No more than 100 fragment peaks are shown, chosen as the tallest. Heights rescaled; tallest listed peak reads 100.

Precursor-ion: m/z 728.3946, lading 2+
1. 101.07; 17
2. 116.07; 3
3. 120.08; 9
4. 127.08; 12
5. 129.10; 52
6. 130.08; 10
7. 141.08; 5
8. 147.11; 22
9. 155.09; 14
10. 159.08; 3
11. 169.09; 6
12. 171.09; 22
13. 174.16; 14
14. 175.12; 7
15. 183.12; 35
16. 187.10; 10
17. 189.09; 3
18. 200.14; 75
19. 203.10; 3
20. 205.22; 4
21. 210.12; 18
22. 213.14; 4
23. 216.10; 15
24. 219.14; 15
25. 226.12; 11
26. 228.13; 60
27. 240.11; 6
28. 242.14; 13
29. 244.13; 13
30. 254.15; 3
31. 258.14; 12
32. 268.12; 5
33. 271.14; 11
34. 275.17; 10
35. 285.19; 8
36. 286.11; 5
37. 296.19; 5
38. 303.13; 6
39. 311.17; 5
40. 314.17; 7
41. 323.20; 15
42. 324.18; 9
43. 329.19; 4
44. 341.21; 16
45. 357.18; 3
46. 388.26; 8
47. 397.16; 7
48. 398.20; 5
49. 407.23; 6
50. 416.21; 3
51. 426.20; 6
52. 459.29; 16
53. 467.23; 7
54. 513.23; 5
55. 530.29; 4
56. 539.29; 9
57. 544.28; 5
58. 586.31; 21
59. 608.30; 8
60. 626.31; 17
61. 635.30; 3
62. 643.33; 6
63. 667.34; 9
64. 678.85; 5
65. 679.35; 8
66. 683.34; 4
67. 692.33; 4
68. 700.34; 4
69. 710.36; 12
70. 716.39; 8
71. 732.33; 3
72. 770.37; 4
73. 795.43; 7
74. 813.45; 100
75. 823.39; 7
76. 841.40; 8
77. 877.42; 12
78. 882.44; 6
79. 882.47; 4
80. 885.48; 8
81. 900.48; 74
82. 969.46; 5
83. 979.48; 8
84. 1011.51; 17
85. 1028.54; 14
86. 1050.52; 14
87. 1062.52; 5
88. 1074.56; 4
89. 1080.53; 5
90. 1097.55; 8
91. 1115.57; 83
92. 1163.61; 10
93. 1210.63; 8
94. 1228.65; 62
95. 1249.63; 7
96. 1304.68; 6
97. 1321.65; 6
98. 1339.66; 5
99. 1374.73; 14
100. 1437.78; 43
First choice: QVISQSPEGAALQK
P(correct): 0.99
Mass error: +1.2 ppm
Matched intensity: 49%
Bond coverage: 8 of 13
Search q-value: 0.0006
Neutral mass: 1454.775 Da
Assignments: 275.17 y2, 459.29 y4, 716.39 y7, 813.45 y8, 407.23 y8^2, 900.48 y9, 1028.54 y10, 1115.57 y11, 1228.65 y12, 228.13 b2, 643.33 b6, 882.47 y9-H2O, 1011.51 y10-NH3, 1097.55 y11-H2O, 210.12 b2-H2O, 539.29 b5-NH3, 626.31 b6-NH3, 979.48 b10-H2O, 1050.52 b11-H2O, 1163.61 b12-H2O, 101.07 a1, 200.14 a2, 216.10 int. SQ, 303.13 int. SQS, 416.21 int. ISQS, 426.20 int. PEGAA

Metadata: The proteins were cleaved with trypsin.